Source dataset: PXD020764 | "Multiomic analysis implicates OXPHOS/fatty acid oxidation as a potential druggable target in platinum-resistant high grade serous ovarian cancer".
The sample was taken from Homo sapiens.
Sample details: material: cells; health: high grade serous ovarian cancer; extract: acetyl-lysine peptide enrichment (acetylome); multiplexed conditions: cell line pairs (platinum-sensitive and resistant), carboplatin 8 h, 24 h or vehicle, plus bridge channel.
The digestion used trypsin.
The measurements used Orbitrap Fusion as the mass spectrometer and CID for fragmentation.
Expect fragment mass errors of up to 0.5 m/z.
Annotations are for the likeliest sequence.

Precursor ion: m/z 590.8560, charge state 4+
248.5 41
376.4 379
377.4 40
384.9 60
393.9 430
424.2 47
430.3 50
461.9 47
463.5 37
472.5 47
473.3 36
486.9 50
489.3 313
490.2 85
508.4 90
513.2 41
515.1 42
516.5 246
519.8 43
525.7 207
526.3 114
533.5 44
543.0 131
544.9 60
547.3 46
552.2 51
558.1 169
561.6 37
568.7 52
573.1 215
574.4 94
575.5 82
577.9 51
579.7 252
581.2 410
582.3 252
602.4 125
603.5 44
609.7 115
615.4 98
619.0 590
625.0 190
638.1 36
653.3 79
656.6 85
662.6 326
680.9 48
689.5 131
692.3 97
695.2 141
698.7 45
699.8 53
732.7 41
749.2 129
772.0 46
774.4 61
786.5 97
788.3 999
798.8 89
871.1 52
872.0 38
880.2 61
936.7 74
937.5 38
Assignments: 376.4 y1 +K[+229.1629], 489.3 y2 +L, 602.4 y3 +L, 689.5 y4 +S, 786.5 y5 +P, 393.9 y5²⁺, 680.9 y9²⁺, 692.3 y15³⁺, 695.2 b10²⁺, 788.3 b11²⁺ +W, 525.7 b11³⁺, 558.1 b12³⁺ +P, 936.7 b14²⁺ +SL, 625.0 b14³⁺, 662.6 b15³⁺ +L, 377.4 y1 M+1, 490.2 y2 M+1, 603.5 y3 M+1
Proposed peptide: [+229.1629]-GLLINFIHHNWPSLLK[+229.1629] [high, 99%]
Chemical formula: C108[13C]8H180N26[15N]2O24 | Precursor mass error: +0.6 ppm | Bonds covered: 8 of 15 | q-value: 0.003 | Protein: DNA topoisomerase 2-beta (TOP2B, Q02880) | Position in protein: 572-587 | Species: Homo sapiens | Precursor neutral mass: 2359.395 Da | Order not shown by the fragments: L2-I7, H8-N10